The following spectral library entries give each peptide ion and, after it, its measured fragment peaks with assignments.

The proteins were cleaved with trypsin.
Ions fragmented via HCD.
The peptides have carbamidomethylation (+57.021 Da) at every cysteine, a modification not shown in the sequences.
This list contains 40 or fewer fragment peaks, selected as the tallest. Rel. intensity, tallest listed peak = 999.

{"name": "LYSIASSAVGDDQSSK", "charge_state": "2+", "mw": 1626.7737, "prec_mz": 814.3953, "mz": [129.1021, 136.0754, 147.1120, 173.1281, 175.1189, 201.1226, 234.1444, 242.1492, 249.1589, 272.1594, 277.1533, 313.2238, 321.1762, 346.1754, 364.1855, 417.2143, 431.2725, 435.2210, 449.2267, 459.2607, 564.2611, 679.2905, 736.3083, 756.3389, 793.3873, 804.9493, 835.3766, 853.4086, 857.3778, 906.4156, 956.4464, 985.4700, 993.4446, 1080.4763, 1151.5143, 1171.5457, 1222.5640, 1264.5936, 1286.5651, 1351.6323], "intensity": [153, 427, 103, 199, 105, 197, 140, 488, 636, 166, 445, 97, 114, 616, 474, 107, 108, 111, 148, 130, 218, 125, 855, 105, 146, 111, 536, 101, 325, 420, 185, 228, 441, 999, 939, 167, 142, 168, 241, 366], "ion": ["y1-H2O", "imm(Y)", "y1", "internal SI-CO", "", "internal SI", "y2", "", "a2", "internal SIA", "b2", "", "y3", "b3-H2O", "b3", "", "", "internal YSIA", "", "b4-H2O", "y5", "y6", "y7", "", "", "", "y8", "", "", "y9", "", "", "y10", "y11", "y12", "", "", "y13", "", "y14"]}
Estimated probability: 99%